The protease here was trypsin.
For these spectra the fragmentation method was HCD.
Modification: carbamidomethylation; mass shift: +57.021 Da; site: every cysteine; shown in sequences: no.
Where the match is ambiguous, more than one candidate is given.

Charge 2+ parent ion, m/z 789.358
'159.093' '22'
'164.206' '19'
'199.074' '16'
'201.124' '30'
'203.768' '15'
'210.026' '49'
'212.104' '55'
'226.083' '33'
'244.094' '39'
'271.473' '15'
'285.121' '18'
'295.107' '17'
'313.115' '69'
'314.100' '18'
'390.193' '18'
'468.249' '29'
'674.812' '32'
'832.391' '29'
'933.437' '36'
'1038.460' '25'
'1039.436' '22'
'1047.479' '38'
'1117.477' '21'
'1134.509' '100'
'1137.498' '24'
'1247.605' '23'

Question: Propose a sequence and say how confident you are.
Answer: ENSLSNTSNYSSFK
Confidence: almost certain

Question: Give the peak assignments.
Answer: y10 = 1134.509, b3-H2O = 313.115, b2 = 244.094, y9 = 1047.479, y8 = 933.437, b2-H2O = 226.083, internal SL = 201.124, y4 = 468.249, y7 = 832.391, y11 = 1247.605, y10-NH3 = 1117.477, b3-NH3 = 314.100

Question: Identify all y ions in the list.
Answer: y4, y7, y8, y9, y10 and y11.